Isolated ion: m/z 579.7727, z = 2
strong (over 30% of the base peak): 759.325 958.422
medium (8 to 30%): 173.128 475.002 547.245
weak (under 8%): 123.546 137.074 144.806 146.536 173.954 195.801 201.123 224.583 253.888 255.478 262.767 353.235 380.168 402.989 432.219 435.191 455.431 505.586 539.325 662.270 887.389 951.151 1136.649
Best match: SIAQPDDAGER (0.99)
Precursor error: -0.4 ppm | Share of listed intensity explained: 78%
Fragment annotation:
  173.13 a2
  201.12 b2
  380.17 y7 2+
  432.22 y4
  435.19 y8-H2O 2+
  547.25 y5
  662.27 y6
  759.33 y7
  887.39 y8
  958.42 y9

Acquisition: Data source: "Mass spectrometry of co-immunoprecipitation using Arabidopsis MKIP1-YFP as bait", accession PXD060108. The sample material stems from Arabidopsis thaliana. Sample conditions: strain: Col-0; extract: anti-YFP co-immunoprecipitate. Enzyme: trypsin. The measurements were made on Q Exactive. The software merged each recognised isotope cluster into one peak at charge 1.